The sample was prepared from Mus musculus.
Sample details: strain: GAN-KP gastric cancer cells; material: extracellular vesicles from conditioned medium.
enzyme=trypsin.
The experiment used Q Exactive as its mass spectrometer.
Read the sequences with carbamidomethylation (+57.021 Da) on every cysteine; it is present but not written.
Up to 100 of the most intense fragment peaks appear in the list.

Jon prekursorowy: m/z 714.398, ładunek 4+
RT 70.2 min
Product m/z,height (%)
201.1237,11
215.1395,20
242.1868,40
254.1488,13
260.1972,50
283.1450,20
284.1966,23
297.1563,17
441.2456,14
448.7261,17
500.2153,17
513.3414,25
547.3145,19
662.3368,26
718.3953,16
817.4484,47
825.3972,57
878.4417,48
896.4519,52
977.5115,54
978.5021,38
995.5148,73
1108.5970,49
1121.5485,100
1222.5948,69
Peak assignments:
260.1972 y2 +LK
547.3145 y5 +ASE
662.3368 y6 +D
825.3972 y7 +Y
1121.5485 y10 +PAQ
1222.5948 y11 +T
817.4484 y15++
896.4519 b9
448.7261 b9++
995.5148 b10 +V
1108.5970 b11 +I
242.1868 y2-H2O
254.1488 b3-H2O
878.4417 b9-H2O
977.5115 b10-H2O
201.1237 int LS
284.1966 int ILG
297.1563 int PAQ
Candidate peptides: {"SALSGHLETVILGLLKTPAQYDASELK": "90%"}
Modifications: none
Chemical formula: C128H212N32O41
Theoretical neutral mass: 2853.5488 Da
Explained intensity: 84%
Backbone bonds with an ion: 10 of 26
Protein: Annexin A2 (Anxa2, P07356)
Protein positions: 89-115
Protein's organism: Mus musculus
Measured neutral mass: 2853.563 Da